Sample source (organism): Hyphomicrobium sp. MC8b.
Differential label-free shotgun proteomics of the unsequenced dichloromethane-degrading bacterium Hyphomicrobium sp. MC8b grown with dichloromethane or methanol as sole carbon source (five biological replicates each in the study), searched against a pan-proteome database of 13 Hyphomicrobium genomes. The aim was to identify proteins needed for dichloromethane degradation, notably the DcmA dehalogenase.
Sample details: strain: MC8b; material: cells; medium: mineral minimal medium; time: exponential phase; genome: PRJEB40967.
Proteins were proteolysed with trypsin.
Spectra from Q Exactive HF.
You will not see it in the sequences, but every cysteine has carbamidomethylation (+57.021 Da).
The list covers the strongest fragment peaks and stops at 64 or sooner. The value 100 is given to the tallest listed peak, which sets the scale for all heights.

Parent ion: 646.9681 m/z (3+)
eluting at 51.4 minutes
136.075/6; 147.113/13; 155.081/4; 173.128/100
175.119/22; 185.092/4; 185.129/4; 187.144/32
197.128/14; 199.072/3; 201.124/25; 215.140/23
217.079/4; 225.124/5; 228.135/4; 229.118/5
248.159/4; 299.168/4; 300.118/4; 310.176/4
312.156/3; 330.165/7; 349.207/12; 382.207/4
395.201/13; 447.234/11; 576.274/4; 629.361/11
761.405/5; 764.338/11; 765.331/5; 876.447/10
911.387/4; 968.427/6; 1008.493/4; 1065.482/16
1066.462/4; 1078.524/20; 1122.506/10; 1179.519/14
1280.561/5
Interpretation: TVEIDTTGGPGFGMEHYK 99%
PTMs: none; Formula: C85H127N21O29S; Monoisotopic mass: 1937.8829 Da; Error: -0.2 ppm; Share of listed intensity explained: 54%; From protein: Chitooligosaccharide deacetylase (HYPDE_35518, N0BF76); Residues whose order the peaks leave open: T1-V2, I4-T6, G11-F12, G13-M14
Explained peaks: y1 +K (147.113); y2 +Y (310.176); y3 +H (447.234); y4 +E (576.274); y6 +GM (764.338); y8 +GF (968.427); y9 +P (1065.482); y10 +G (1122.506); y11 +G (1179.519); y12 +T (1280.561); b2 +TV (201.124); b3 +E (330.165); b3-H2O (312.156); a2 (173.128); int. GP (155.081); int. DT-H2O (199.072); int. DT (217.079); int. VE (229.118); imm Y (136.075)